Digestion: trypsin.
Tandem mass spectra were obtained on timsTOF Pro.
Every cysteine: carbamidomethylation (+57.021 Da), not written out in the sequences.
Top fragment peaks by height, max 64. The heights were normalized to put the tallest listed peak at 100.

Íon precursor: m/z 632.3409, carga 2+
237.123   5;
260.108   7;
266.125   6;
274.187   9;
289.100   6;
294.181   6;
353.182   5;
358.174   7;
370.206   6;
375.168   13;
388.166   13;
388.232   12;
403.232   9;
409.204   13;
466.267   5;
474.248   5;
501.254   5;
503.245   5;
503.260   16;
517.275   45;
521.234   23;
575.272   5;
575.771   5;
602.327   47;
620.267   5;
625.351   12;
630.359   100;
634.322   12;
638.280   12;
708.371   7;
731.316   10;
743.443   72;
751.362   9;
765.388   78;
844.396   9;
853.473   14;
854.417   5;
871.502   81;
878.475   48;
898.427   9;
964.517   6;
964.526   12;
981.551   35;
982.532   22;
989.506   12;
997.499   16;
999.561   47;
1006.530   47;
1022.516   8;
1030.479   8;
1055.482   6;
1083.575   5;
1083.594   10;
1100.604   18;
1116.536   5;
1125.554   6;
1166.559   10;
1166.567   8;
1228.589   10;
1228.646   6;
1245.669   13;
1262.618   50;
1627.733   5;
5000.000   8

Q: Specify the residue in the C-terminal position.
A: Arginine [R].

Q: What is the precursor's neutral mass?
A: 1262.667 Da; that is (m/z − 1.00728) times 2.

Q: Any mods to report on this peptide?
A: None.

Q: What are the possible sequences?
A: {"YTQQIINEVR": "near certain"}

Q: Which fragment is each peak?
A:
- y2, 274.187
- y3, 403.232
- y4, 517.275
- y5, 630.359
- y6, 743.443
- y7, 871.502
- y8, 999.561
- y9, 1100.604
- b4, 521.234
- b5, 634.322
- y8-H2O, 981.551
- y8-NH3, 982.532
- y9-NH3, 1083.575
- b3-H2O, 375.168
- a2, 237.123
- internal-TQQ, 358.174
Probable co-eluting peptide: HQVFIGGDDFK (2+), giving b2 266.125, y2 294.181, b5 625.351, y6 638.280, y7 751.362, b8 854.417, y8 898.427, y9 997.499, y10 1125.554